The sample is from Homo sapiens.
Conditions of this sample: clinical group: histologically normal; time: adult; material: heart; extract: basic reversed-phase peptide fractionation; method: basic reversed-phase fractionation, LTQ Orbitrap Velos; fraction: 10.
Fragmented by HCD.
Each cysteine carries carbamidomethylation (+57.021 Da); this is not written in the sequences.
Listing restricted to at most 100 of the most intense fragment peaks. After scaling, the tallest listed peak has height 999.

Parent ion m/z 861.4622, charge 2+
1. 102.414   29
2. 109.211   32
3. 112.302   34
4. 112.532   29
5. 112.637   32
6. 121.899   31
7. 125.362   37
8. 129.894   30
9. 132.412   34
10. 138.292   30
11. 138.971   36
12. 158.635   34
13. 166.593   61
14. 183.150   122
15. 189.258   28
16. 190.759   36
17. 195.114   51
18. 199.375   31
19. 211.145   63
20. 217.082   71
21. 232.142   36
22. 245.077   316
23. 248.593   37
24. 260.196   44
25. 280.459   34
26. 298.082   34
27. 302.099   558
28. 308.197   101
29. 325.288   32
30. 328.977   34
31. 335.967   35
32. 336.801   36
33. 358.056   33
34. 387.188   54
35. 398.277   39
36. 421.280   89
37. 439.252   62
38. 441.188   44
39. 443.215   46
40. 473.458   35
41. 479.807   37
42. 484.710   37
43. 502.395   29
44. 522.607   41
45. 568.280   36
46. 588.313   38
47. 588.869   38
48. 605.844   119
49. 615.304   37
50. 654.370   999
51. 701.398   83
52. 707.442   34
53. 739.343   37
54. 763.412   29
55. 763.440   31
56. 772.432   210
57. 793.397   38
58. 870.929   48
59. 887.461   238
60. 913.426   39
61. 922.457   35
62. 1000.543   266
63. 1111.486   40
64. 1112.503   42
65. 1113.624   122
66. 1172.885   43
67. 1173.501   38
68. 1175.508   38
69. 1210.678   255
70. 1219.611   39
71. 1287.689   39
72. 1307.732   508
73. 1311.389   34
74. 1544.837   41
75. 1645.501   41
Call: DEGLPPILN(deam)ALEVQGR
Match probability: 99%
Alternative assignments: nothing close
Formula: C75H124N20O26; Monoisotopic mass: 1720.8996 Da; Matched intensity: 68%; Cleavages seen: 11 of 15; Order not shown by the fragments: D1-E2, E12-Q14, G15-R16
Fragment annotation: 232.142: y2+ +GR, 588.313: y5+ +EVQ, 701.398: y6+ +L, 772.432: y7+ +A, 887.461: y8+ +N(deam), 1000.543: y9+ +L, 1113.624: y10+ +I, 1210.678: y11+ +P, 605.844: y11++, 1307.732: y12+ +P, 654.370: y12++, 245.077: b2+ +DE, 302.099: b3+ +G, 217.082: a2+, 183.150: int LP-CO, 195.114: int PP, 211.145: int LP, 308.197: int LPP, 421.280: int LPPI, 439.252: int PILN(deam)